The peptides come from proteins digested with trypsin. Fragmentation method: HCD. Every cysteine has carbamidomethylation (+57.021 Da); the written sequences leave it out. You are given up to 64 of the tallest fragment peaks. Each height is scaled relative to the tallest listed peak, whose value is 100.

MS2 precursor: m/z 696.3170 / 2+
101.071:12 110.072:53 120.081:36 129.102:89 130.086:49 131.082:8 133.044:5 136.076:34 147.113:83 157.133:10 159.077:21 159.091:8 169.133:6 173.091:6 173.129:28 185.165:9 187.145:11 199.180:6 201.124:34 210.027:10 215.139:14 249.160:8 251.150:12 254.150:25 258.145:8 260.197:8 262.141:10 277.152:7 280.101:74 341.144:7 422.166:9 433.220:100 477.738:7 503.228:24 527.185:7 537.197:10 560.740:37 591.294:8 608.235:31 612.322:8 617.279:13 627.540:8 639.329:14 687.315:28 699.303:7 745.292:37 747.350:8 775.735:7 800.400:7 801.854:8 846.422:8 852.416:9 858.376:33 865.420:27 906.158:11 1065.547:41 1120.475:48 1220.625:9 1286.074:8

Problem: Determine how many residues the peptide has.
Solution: 12 residues in total.

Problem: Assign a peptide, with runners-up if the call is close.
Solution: GTIN(deam)FLHADCDK
Estimated confidence: 99%

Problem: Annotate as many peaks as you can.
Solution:
- imm(H), 110.072
- imm(F), 120.081
- y1-H2O+, 129.102
- y1-NH3+, 130.086
- a2+, 131.082
- imm(C(cam)), 133.044
- y1+, 147.113
- b2+, 159.077
- internal TI-CO, 187.145
- internal TI, 215.139
- internal LH, 251.150
- b3-H2O+, 254.150
- y2+, 262.141
- y3+, 422.166
- y8++, 503.228
- y4+, 537.197
- y9++, 560.740
- y5+, 608.235
- y10++, 617.279
- precursor-H2O++, 687.315
- y6+, 745.292
- y7+, 858.376
- y9+, 1120.475

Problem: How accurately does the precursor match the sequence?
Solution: Taking 696.3166 as the calculated m/z, the error equals +0.5 ppm.

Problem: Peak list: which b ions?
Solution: b2.

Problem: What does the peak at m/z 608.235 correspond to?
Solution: Assignment for m/z 608.235: y5+, i.e. the last 5 residues (ADCDK), charge 1+.